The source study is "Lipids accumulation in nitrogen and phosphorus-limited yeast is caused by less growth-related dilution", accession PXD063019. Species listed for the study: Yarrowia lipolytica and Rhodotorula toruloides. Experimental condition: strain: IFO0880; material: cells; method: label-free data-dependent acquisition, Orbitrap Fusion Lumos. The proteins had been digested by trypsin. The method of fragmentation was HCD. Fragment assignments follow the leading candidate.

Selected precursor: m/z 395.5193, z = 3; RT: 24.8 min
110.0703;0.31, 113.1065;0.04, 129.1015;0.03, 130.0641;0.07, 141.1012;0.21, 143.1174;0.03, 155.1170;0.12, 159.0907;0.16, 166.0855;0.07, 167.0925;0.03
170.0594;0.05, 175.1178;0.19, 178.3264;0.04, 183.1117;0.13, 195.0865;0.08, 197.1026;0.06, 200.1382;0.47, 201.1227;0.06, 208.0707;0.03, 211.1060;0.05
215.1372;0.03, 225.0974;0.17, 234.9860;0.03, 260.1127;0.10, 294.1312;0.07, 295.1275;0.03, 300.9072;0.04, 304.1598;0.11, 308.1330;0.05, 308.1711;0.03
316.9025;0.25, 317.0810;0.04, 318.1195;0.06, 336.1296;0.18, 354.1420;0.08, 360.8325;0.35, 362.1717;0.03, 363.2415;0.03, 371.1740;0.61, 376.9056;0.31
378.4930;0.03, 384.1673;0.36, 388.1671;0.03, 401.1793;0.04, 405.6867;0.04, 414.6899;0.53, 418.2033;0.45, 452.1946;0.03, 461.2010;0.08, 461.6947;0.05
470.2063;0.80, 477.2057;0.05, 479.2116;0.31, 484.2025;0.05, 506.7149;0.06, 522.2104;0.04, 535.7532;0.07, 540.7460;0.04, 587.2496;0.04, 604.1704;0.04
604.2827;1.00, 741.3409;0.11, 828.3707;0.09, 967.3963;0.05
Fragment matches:
mz,ion
110.0703,immonium H
159.0907,immonium W
175.1178,y1
197.1026,SH-CO internal
200.1382,a2
211.1060,b2-NH3
225.0974,SH internal
294.1312,y4-NH3++
304.1598,y2
336.1296,ESH-H2O internal
354.1420,ESH internal
362.1717,y5-H2O++
371.1740,y5++
401.1793,y3-NH3
405.6867,y6-H2O++
414.6899,y6++
418.2033,y3
470.2063,y7-H2O++
479.2116,y7++
535.7532,y8++
587.2496,y4-NH3
604.2827,y4
741.3409,y5
828.3707,y6
Ranking:
* NIESHWNER: 99%
Modified residues: none; Molecular formula: C50H73N17O17; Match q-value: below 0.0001; Precursor neutral mass: 1183.536 Da; Termini: one end was not made by the enzyme; Order not shown by the fragments: none